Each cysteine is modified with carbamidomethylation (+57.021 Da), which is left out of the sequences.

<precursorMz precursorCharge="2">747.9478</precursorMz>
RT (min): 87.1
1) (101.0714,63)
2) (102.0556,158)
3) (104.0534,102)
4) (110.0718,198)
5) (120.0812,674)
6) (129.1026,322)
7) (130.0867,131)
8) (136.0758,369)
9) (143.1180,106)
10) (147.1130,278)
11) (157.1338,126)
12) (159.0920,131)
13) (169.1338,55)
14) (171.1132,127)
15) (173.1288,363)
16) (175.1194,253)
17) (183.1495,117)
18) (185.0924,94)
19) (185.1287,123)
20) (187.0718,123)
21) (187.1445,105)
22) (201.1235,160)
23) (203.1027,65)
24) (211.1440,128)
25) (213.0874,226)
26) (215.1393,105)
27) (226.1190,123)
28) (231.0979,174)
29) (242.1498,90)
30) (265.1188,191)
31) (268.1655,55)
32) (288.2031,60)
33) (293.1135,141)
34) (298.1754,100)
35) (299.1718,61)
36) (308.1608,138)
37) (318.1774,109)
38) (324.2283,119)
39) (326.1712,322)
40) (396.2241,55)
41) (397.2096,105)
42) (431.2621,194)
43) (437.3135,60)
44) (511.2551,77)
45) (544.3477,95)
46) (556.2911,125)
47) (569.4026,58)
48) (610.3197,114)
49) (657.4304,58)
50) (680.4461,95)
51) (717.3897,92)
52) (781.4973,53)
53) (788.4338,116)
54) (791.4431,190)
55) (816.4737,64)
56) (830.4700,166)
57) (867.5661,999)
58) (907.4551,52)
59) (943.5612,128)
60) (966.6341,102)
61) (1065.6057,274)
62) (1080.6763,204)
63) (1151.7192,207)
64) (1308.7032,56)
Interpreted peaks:
y1 +K: 147.1130
y3 +GN: 318.1774
y4 +L: 431.2621
y5 +I: 544.3477
y6 +L: 657.4304
y8 +PI: 867.5661
y9 +V: 966.6341
y10 +N: 1080.6763
y11 +A: 1151.7192
b2 +ET: 231.0979
y1-H2O: 129.1026
y1-NH3: 130.0867
b2-H2O: 213.0874
b3-H2O: 326.1712
b4-H2O: 397.2096
b5-H2O: 511.2551
b6-H2O: 610.3197
a1: 102.0556
a2: 203.1027
IAN internal: 299.1718
PIL internal: 324.2283
PILI internal: 437.3135
Best match: ETIANVPILILGNK
Match confidence: confident, 99%
Runners-up: none close
Mods: none
Formula: C68H119N17O20
Calculated monoisotopic mass: 1493.8817 Da
Mass error: -0.5 ppm
Matched intensity: 41%
Bonds covered: 10 of 13
From protein: Small COPII coat GTPase SAR1B (SAR1B, Q9Y6B6)

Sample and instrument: The sample material stems from Homo sapiens. Sample conditions: material: kidney tissue; method: LC-MS/MS, Q Exactive HF. The technique used to fragment the peptides was HCD.